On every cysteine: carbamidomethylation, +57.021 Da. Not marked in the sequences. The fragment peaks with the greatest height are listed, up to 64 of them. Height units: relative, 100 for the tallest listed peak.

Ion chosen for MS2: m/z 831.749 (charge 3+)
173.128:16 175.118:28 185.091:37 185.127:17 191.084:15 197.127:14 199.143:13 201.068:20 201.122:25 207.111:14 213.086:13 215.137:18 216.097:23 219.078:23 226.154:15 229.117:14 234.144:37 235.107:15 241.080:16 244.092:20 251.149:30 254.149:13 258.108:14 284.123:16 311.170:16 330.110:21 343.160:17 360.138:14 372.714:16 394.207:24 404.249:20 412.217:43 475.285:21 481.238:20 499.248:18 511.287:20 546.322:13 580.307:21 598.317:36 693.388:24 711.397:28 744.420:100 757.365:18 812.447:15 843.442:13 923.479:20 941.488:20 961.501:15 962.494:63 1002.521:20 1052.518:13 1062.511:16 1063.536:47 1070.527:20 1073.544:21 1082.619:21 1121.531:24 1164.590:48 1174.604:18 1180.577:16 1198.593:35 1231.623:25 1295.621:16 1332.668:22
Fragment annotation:
- 185.091: SP internal
- 191.084: MS-CO internal
- 197.127: PV internal
- 201.068: MS-H2O internal
- 215.137: LT internal
- 219.078: MS internal
- 226.154: a3+
- 234.144: y2+
- 254.149: b3+
- 258.108: EQ internal
- 311.170: b4+
- 360.138: TEE internal
- 372.714: y8++
- 394.207: b5-H2O+
- 404.249: y4+
- 412.217: b5+
- 475.285: y5+
- 481.238: b6-H2O+
- 499.248: b6+
- 511.287: PTAAAV internal
- 546.322: y6+
- 580.307: b7-H2O+
- 598.317: b7+
- 693.388: b8-H2O+
- 711.397: b8+
- 744.420: y8+
- 812.447: b9+
- 923.479: b10-H2O+
- 941.488: b10+
- 962.494: y10+
- 1052.518: b11-H2O+
- 1063.536: y11+
- 1070.527: b11+
- 1164.590: y12+
- 1180.577: b12-H2O+
- 1198.593: b12+
- 1295.621: y13+
Match: GPVGTSVLTEEQMTTMSPTAAAVSK (fairly confident)
Modified residues: none; Calculated mass: 2492.2138 Da; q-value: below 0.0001; Neutral mass: 2492.225 Da

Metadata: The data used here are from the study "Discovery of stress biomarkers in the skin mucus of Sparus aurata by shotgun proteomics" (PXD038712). Organism: Sparus aurata. Skin mucus diluted, solubilised with DTT/EDTA buffer, cleaned up with a 2D clean-up kit, SP3 preparation, trypsin/LysC digestion; nanoLC C18 (50 cm) on Q Exactive, positive DDA top-10 HCD. Conditions of this sample: material: skin mucus; treatment: hypoxia. Digestion: trypsin. Acquisition was done on Q Exactive.